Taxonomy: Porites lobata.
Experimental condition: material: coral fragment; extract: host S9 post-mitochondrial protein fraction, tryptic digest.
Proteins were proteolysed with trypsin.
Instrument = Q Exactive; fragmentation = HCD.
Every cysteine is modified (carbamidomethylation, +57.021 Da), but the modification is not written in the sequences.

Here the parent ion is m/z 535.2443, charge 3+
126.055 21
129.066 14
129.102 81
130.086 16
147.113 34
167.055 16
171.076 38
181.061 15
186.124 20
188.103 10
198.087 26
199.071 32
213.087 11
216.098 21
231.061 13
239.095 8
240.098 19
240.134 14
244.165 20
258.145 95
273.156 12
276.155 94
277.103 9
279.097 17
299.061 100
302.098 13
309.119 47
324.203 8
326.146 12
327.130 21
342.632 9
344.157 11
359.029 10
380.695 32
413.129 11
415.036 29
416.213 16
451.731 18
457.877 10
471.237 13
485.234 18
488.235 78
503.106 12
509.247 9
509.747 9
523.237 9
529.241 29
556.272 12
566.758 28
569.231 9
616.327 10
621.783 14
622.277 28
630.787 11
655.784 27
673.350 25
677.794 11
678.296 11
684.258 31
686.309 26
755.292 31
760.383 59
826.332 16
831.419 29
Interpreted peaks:
147.11  y1 +K
276.16  y2 +E
488.24  y4 +PD
616.33  y5 +K
673.35  y6 +G
760.38  y7 +S
380.70  y7^2
831.42  y8 +A
416.21  y8^2
451.73  y9^2 +A
509.25  y10^2 +D
566.76  y11^2 +D
630.79  y12^2 +Q
216.10  b2 +QS
344.16  b3 +Q
129.10  y1-H2O
130.09  y1-NH3
258.15  y2-H2O
621.78  y12-H2O^2
622.28  y12-NH3^2
686.31  y13-NH3^2
198.09  b2-H2O
199.07  b2-NH3
326.15  b3-H2O
327.13  b3-NH3
569.23  b5-H2O
684.26  b6-H2O
755.29  b7-H2O
826.33  b8-H2O
655.78  b13-H2O^2
188.10  a2
529.24  p-H2O^3
186.12  int(GK)
213.09  int(PD)
231.06  int(DD)
273.16  int(SGK)
302.10  int(DDA)
509.75  y10^2+i
Candidate: QSQQDDAASGKPDEK
Estimated confidence: confident
Chemical formula: C63H102N20O29
Share of listed intensity explained: 68%
Bond coverage: 12 of 14
Protein match: Kinesin-like protein KIF28P (PLOB_00008446, A0ABN8N9I2)
Location: 431-445
Organism: Porites lobata
Precursor neutral mass: 1602.711 Da
Order taken from the database: Q1-S2, P12-D13